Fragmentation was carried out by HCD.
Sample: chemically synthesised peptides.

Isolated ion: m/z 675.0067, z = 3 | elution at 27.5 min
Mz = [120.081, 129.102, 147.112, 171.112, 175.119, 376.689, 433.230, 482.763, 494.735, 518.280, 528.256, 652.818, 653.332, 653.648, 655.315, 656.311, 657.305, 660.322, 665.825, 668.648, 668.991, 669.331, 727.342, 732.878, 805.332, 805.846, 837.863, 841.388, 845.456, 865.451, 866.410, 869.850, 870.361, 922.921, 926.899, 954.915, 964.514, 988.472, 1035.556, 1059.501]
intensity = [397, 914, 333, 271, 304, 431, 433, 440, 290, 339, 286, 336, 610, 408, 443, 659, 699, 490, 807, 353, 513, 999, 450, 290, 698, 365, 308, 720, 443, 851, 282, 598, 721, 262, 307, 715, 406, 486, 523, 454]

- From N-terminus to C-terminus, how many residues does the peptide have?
  Peptide length = 18 residues.

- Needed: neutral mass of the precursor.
  It comes to 2021.998 Da, via (m/z − 1.00728) × 3.

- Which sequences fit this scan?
  NPSRAEPLVAFNAQHESR
Estimated confidence: confident, 99%

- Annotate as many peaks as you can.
  F immonium 120.081, int VA 171.112, y1 175.119, b7²⁺ 376.689, b8²⁺ 433.230, b9²⁺ 482.763, y8²⁺ 494.735, b10²⁺ 518.280, y4 528.256, b6 655.315, y5 656.311, precursor-NH3³⁺ 669.331, y6 727.342, y7 841.388, b8 865.451, b9 964.514, y8 988.472, b10 1035.556, y9 1059.501

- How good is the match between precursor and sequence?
  m/z calculated: 675.0083. Resulting error: -2.4 ppm.